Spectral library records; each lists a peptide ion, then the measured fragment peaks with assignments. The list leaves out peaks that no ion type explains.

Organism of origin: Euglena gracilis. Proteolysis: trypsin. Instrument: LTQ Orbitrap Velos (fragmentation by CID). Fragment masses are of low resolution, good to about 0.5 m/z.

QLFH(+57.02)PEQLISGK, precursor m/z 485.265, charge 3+
224.23 14 b_2-H2O
259.36 6 y_5++
291.20 26 y_3
314.23 8 y_6-H2O++
371.26 8 b_3-H2O
372.28 11 b_3-NH3
396.20 14 b_6-H2O++
404.28 43 y_4
436.43 19 y_8++
460.41 30 b_7-H2O++
517.17 99 y_5 or b_8-H2O++
533.43 32 y_9++
573.57 18 b_9-H2O++
598.30 16 y_10-NH3++ or y_10-H2O++
607.04 100 y_10++
627.44 7 y_6-H2O
645.50 25 y_6 or b_11-H2O++
663.59 8 y_11++
871.53 64 y_8
872.54 22 y_8 M+1
1033.50 12 b_8-NH3
Estimated confidence: 90%